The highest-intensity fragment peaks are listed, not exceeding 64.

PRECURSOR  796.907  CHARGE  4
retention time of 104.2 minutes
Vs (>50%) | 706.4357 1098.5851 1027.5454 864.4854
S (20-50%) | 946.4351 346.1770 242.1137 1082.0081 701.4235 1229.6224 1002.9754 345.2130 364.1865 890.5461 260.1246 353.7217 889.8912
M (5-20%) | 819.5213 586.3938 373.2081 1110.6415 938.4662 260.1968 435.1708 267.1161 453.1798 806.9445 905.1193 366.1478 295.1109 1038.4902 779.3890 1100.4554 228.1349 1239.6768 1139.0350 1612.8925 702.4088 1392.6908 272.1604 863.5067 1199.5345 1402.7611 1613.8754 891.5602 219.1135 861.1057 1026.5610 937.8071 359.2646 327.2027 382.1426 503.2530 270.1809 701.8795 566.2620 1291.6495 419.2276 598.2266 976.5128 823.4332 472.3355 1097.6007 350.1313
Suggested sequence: TTGVVFDSGDGVSHNVPIYEGYALPHAILR, likely, 75%; alternatively TTGIVMDSGDGVTHTVPIYEGYALPHAILR via the M+1 peak, unlikely, 15%
Another sequence also explains some of the peaks.
Precursor neutral mass: 3183.599 Da
Annotation for the leading candidate: 242.1137 b3-H2O | 260.1246 b3 | 345.2130 y6-NH3²⁺ | 353.7217 y6²⁺ | 503.2530 internal-PIYE | 701.8795 y12²⁺ | 706.4357 y6 | 806.9445 y14²⁺ | 819.5213 y7 | 890.5461 y8 | 905.1193 b26³⁺ | 1110.6415 y10 | 1139.0350 b22-H2O²⁺ | 1239.6768 y11 | 1392.6908 b27²⁺ | 1402.7611 y12 | 1612.8925 y14

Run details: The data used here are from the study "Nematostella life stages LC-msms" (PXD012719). The sample material stems from Nematostella vectensis. Digestion: trypsin. Spectra from Q Exactive, fragmentation method HCD.